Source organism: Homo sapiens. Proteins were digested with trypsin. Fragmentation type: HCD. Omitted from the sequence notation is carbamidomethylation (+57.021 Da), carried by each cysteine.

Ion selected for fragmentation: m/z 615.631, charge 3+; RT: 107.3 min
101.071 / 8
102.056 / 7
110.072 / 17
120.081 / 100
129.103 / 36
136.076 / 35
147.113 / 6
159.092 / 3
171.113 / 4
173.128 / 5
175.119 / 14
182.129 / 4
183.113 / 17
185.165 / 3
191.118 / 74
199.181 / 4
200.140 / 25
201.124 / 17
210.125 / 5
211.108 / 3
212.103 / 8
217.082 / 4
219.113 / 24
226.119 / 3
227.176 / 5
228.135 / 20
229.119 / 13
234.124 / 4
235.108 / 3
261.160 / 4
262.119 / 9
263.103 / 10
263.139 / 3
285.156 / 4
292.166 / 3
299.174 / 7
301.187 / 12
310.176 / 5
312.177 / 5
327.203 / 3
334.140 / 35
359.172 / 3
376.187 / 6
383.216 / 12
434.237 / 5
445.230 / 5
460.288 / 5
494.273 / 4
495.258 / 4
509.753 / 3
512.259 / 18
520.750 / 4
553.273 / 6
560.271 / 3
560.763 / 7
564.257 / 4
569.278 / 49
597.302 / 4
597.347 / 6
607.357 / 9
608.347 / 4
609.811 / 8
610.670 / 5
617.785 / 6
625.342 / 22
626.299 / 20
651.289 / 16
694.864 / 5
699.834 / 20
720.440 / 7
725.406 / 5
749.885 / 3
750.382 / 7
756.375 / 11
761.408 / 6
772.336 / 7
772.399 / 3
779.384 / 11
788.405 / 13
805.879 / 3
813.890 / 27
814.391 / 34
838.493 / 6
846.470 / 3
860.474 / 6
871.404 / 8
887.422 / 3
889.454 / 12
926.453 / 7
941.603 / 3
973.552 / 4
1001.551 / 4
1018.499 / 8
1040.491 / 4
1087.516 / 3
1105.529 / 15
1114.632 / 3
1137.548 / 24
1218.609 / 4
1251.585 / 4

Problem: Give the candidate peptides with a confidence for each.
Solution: {"AFDLFNPNFKSTCQR": "99%"}

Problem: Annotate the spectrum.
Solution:
mz,ion
101.071,immonium Q
120.081,immonium F
175.119,y1+
191.118,a2+
201.124,DL-CO internal
212.103,NP internal
219.113,b2+
229.119,DL internal
234.124,FN-CO internal
235.108,FD-CO internal
261.160,LF internal
262.119,FN internal
263.103,FD internal
334.140,b3+
359.172,FNP internal
376.187,FDL internal
520.750,y8++
560.271,y9-H2O++
560.763,y9-NH3++
564.257,y4+
569.278,y9++
617.785,y10-NH3++
626.299,y10++
651.289,y5+
699.834,y11++
756.375,y12++
779.384,y6+
813.890,y13++
814.391,y13++ isotope
887.422,y14++
926.453,y7+
1040.491,y8+
1137.548,y9+
1251.585,y10+
Another precursor seems to contribute: KDVYVQLYLQHLTAR (3+), giving y4+ 460.288, y5+ 597.347, y6+ 725.406, y7+ 838.493, b7+ 846.470, y8+ 1001.551, y9+ 1114.632